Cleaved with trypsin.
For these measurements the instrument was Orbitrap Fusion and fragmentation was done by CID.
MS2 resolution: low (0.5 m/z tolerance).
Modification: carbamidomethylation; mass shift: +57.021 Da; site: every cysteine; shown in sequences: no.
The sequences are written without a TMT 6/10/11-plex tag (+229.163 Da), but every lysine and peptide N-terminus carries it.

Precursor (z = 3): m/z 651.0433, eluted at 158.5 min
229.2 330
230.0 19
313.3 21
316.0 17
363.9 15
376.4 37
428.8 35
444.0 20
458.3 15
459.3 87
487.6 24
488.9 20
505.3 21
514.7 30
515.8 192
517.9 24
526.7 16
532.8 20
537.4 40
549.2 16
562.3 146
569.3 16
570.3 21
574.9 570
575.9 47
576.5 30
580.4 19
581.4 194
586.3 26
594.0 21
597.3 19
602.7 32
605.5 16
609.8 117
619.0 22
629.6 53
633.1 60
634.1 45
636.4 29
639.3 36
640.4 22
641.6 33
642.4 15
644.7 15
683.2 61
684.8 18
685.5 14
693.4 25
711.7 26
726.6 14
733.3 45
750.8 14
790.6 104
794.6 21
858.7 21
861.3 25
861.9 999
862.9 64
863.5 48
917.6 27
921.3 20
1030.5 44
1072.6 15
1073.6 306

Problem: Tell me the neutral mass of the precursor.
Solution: 1950.108 Da, calculated as (m/z − 1.00728) × 3.

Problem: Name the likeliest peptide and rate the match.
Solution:
1. FGDPSIALMGFKPL, very high, 99%

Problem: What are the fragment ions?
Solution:
* 229.2 = y2
* 459.3 = b7++
* 515.8 = b8++
* 517.9 = y7++
* 581.4 = b9++
* 586.3 = y3
* 609.8 = b10++ or y9++
* 790.6 = y5
* 861.9 = b12++
* 917.6 = b7
* 1030.5 = b8

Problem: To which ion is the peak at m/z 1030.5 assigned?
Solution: m/z 1030.5 represents b8, namely the first 8 residues (FGDPSIAL), charge 1+.

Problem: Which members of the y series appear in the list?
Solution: y2, y3, y5 and y7.

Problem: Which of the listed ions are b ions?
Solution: b7, b8, b9 and b12.

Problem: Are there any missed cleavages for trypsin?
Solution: Count: 0.